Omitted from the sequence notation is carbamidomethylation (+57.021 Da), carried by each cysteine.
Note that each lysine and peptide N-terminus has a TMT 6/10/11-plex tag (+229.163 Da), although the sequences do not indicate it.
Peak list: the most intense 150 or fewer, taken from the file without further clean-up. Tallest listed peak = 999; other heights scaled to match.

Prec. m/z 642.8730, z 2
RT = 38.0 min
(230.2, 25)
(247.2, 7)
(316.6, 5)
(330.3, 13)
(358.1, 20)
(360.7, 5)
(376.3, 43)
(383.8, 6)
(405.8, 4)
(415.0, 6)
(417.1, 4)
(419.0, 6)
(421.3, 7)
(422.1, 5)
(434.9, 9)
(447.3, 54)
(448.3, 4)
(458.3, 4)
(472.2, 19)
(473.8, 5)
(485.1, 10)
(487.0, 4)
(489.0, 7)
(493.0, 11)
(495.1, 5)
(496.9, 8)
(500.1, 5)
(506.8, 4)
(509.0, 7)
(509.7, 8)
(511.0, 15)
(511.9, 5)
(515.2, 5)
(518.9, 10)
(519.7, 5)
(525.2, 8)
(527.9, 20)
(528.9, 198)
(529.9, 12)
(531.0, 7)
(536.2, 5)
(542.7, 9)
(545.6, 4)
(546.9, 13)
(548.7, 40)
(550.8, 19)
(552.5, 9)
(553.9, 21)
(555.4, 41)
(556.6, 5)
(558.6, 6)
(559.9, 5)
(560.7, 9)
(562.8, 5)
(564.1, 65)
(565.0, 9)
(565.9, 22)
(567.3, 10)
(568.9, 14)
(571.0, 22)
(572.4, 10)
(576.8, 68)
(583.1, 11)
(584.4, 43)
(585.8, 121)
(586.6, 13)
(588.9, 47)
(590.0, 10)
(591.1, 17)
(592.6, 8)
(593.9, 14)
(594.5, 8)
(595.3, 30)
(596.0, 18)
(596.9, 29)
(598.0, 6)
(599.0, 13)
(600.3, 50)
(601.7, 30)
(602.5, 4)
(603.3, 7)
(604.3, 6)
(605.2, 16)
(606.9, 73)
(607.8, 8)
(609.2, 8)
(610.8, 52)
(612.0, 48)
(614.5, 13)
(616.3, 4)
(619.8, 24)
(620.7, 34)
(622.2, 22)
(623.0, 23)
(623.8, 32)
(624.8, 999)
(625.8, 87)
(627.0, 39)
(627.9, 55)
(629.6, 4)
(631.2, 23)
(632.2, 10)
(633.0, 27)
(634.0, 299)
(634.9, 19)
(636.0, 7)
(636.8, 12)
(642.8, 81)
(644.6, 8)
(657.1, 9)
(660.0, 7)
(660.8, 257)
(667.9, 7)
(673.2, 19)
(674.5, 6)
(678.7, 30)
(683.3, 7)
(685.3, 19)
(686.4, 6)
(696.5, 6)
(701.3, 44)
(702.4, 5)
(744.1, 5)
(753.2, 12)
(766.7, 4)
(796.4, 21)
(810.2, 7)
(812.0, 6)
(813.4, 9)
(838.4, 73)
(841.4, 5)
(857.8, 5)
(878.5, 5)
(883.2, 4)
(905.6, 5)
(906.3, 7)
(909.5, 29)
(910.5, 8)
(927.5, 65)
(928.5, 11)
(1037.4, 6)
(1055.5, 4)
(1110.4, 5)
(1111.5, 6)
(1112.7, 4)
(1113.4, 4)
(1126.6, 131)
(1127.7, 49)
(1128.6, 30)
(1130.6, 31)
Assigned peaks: 376.3 is y1 +K, 447.3 is y2 +A, 584.4 is y3 +H, 927.5 is y6 +NQT, 600.3 is b3 +QNQ, 701.3 is b4 +T, 838.4 is b5 +H, 796.4 is y5-NH3, 634.0 is p-H2O++, 448.3 is y2 M+1, 702.4 is b4 M+1, 928.5 is y6 M+1
Top hit: QNQTHAK 99%
Monoisotopic mass: 1283.7352 Da
Mass error: -2.9 ppm

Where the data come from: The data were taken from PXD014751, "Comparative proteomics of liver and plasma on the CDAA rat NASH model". Derived from Rattus norvegicus. Experimental condition: strain: Han Wistar (RjHan:WI); time: 12 weeks on diet; diet: CDAA and CSAA animals mixed in one TMT plex. The peptides come from proteins digested with trypsin. MS instrument: Orbitrap Fusion Lumos | fragmentation: CID. Fragment tolerance: 0.5 m/z.